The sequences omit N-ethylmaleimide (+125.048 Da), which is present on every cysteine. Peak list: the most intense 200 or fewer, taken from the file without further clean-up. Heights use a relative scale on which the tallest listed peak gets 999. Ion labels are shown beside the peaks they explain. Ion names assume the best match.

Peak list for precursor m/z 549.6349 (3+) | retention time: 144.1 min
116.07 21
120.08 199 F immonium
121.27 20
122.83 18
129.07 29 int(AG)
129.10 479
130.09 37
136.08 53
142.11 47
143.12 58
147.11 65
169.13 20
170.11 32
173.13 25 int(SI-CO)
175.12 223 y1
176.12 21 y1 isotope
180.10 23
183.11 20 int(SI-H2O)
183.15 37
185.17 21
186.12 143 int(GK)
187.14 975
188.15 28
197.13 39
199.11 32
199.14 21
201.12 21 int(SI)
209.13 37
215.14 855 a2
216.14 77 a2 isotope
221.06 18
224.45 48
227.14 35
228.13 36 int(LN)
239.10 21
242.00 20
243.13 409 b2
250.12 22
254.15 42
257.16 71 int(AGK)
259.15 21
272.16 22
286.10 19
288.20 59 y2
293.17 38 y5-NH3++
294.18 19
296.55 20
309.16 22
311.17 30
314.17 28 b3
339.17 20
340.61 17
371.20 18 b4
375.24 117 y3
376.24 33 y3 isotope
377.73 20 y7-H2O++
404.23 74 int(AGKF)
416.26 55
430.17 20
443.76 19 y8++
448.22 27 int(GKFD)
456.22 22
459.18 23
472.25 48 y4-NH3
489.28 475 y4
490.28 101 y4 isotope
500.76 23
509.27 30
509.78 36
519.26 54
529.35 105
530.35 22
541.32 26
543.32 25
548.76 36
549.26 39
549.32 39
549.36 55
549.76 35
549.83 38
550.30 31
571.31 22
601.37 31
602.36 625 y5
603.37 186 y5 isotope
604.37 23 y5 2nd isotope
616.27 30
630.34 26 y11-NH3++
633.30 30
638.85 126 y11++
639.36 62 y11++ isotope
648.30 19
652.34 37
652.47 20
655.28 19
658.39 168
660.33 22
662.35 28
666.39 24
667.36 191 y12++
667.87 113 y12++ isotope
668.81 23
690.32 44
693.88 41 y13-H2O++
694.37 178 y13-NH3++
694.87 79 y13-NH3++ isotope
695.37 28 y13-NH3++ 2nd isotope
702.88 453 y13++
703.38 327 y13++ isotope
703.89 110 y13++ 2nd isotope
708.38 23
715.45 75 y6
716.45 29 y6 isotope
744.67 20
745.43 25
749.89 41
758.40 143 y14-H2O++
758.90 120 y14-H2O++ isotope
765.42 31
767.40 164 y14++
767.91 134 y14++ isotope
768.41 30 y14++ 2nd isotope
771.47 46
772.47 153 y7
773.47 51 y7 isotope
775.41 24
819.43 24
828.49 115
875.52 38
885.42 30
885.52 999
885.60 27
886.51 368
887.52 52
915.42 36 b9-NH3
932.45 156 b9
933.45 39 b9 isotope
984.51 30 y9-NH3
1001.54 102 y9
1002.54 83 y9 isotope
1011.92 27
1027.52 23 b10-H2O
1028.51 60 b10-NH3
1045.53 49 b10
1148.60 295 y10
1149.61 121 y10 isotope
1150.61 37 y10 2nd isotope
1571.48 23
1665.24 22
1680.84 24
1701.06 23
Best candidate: LEAGKFDNGLLNSIR
Chance of being right: 99%
Modified residues: none
Molecular formula: C72H119N21O23
Precursor error: +2.5 ppm
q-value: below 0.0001
Protein: NAD(+) hydrolase sarm1 (Sarm, Q6IDD9)
Species: Drosophila melanogaster
Probable co-eluting peptide: TLGGLEIQLR [z=2] - b3 = 272.16, y3 = 416.26, y4 = 529.35, b6 = 571.31, y5 = 658.39, y6 = 771.47, y7 = 828.49, y8 = 885.52

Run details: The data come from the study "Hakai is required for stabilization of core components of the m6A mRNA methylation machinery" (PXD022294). The sample was prepared from Drosophila melanogaster. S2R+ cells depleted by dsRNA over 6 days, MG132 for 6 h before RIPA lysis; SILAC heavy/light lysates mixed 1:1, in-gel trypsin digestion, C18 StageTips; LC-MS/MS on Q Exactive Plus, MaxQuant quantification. The digest was prepared with trypsin. Note that the data were acquired on Q Exactive Plus with HCD fragmentation.